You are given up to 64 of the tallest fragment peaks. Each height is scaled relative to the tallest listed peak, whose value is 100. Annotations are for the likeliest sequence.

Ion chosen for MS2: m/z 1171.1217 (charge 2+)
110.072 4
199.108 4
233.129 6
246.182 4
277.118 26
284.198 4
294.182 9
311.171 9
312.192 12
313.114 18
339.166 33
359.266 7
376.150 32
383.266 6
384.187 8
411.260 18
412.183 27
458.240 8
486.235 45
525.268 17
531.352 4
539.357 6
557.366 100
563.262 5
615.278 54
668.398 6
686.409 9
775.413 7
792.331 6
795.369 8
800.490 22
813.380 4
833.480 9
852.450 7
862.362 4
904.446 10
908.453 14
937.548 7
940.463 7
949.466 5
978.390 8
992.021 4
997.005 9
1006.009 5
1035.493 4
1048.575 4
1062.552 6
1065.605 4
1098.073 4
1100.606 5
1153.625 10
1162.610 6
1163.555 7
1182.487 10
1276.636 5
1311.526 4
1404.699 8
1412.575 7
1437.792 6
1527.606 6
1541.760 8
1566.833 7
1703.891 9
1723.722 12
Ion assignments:
y_5+: 531.35
y_8+: 800.49
y_9+: 937.55
y_10+: 1065.61
y_13+: 1437.79
y_14+: 1566.83
y_15+: 1703.89
y_15++: 852.45
y_20++: 1100.61
b_3+: 313.11
b_4+: 412.18
b_5+: 525.27
b_7+: 775.41
b_8+: 904.45
b_9+: 1035.49
b_10+: 1163.56
b_11+: 1276.64
b_12+: 1404.70
b_13+: 1541.76
b_17++: 949.47
b_18++: 1006.01
b_19++: 1062.55
b_20++: 1098.07
y_7-NH3+: 686.41
y_10-NH3+: 1048.58
b_17-H2O++: 940.46
b_18-H2O++: 997.01
a_4+: 384.19
p-NH3++: 1162.61
immonium H: 110.07
Proposed sequence: [Delta:H(2)C(2)]-DGNVLLHEMQIQHPTASLIAK
Confidence: 45%
Runners-up: other - 55%

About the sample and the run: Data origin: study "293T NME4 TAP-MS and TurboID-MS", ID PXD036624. Sample source (organism): Homo sapiens. Digestion was done with trypsin. Instrument used: Q Exactive HF. Fragmentation used: HCD.